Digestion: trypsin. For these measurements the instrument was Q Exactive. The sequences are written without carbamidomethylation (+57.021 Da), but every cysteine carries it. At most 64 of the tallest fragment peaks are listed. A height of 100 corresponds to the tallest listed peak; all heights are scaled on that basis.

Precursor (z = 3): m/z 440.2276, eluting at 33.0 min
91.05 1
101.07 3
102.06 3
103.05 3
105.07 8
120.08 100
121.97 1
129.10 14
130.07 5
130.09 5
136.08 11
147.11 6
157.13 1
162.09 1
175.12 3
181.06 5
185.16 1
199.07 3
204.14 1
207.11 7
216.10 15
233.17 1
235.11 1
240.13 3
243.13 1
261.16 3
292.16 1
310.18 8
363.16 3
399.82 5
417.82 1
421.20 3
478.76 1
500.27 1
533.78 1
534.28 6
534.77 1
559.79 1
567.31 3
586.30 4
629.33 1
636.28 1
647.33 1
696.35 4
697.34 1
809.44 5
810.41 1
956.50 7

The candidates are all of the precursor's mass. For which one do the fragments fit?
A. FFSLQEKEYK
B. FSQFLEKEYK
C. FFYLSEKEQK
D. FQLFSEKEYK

B, that is, FSQFLEKEYK. Counting the matched b and y ions gives 5 for A, 10 for B, 2 for C and 5 for D.

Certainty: 0.99
Peak identities: 101.07 = Q immonium | 102.06 = E immonium | 120.08 = F immonium | 129.10 = y1-18 | 130.09 = y1-17 | 136.08 = Y immonium | 147.11 = y1 | 207.11 = a2 | 216.10 = internal-SQ | 235.11 = b2 | 243.13 = internal-LE | 292.16 = y2-18 | 310.18 = y2 | 363.16 = b3 | 421.20 = y3-18 | 478.76 = y7^2 | 500.27 = internal-LEKE | 533.78 = y8-18^2 | 534.28 = y8-17^2 | 567.31 = y4 | 586.30 = y9^2 | 696.35 = y5 | 809.44 = y6 | 956.50 = y7